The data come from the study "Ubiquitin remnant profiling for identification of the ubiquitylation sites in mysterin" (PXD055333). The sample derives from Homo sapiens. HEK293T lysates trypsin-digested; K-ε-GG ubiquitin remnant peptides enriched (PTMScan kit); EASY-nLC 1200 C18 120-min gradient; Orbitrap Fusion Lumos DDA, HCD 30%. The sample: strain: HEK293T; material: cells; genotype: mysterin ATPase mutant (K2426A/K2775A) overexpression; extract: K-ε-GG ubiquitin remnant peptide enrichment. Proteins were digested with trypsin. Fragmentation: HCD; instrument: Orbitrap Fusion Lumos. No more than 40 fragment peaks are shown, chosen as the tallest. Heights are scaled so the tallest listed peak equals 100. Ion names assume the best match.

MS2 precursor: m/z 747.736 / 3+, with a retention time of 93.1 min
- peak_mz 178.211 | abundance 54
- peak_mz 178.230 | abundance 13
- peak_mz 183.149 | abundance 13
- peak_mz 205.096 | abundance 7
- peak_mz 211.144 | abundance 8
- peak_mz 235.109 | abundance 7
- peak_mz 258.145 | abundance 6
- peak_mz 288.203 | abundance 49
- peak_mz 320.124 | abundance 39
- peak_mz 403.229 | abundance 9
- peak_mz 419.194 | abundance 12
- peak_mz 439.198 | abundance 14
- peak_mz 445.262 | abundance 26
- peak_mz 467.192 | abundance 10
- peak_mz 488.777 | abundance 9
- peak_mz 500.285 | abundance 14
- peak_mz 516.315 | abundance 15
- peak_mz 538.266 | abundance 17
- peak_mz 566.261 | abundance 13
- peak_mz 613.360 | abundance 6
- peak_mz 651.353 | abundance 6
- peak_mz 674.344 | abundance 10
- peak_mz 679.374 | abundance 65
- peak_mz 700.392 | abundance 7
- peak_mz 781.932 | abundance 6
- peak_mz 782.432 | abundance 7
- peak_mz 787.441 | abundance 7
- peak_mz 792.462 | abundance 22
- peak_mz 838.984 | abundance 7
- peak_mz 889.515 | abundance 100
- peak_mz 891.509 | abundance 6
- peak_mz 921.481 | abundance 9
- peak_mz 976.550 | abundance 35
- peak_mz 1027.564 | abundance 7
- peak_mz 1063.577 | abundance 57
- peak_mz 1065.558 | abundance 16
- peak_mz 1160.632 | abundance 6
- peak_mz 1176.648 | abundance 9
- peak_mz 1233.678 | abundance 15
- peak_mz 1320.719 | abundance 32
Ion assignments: 288.203 = y(2), 403.229 = y(3), 516.315 = y(4), 679.374 = y(5), 792.462 = y(6), 889.515 = y(7), 445.262 = y(7) 2+, 976.550 = y(8), 488.777 = y(8) 2+, 1063.577 = y(9), 1233.678 = y(11), 1320.719 = y(12), 781.932 = y(13) 2+, 205.096 = b(2), 320.124 = b(3), 467.192 = b(4), 566.261 = b(5), 921.481 = b(7), 439.198 = a(4), 538.266 = a(5), 183.149 = internal PI-CO, 211.144 = internal PI, 258.145 = internal SGL, 419.194 = internal GDFV, 500.285 = internal LK(+114.04)SG, 782.432 = y(13) 2+ 13C
Possible identities: {"FGDFVLK(+114.04)SGLSSPIYIDLR": 0.99}
Modifications: a diglycine remnant of ubiquitin on K7 | Calculated mass: 2240.1841 Da | Neutral mass: 2240.186 Da | Residues the ladder does not order: F1-G2, G9-L10, L18-R19